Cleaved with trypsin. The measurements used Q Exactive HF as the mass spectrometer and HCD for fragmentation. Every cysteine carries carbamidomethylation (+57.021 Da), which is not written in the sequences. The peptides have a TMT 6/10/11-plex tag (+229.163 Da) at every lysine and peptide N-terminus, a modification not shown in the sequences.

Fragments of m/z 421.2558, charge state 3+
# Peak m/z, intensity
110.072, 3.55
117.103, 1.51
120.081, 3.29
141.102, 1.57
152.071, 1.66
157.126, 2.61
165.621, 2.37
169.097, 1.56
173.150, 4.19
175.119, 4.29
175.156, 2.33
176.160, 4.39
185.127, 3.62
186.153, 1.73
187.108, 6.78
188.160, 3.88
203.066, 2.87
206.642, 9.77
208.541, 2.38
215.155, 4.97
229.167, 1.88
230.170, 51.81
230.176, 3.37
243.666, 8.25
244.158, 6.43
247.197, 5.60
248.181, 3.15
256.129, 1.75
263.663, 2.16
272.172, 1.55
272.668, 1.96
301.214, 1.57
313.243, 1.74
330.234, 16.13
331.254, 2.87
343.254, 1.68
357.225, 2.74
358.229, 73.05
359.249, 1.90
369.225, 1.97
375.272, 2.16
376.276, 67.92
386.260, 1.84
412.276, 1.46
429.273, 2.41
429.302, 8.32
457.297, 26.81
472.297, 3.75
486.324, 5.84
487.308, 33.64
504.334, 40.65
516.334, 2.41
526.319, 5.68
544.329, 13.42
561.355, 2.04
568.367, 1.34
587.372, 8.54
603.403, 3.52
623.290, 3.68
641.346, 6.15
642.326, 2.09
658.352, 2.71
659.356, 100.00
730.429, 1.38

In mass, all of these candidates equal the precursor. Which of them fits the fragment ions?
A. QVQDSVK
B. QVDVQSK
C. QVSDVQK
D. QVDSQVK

Candidate C: QVSDVQK. Number of matched b and y ions: 3 for A, 3 for B, 7 for C and 5 for D.

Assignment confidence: 0.99
Assignments: 169.097: VS-H2O internal | 187.108: VS internal | 203.066: SD internal | 230.170: cleaved tag | 244.158: y2-NH3²⁺ | 330.234: a1 | 358.229: b1 | 359.249: y1-NH3 | 376.276: y1 | 429.302: a2 | 457.297: b2 | 486.324: y2-H2O | 487.308: y2-NH3 | 504.334: y2 | 516.334: a3 | 526.319: b3-H2O | 544.329: b3 | 603.403: y3 | 641.346: b4-H2O | 642.326: b4-NH3 | 659.356: b4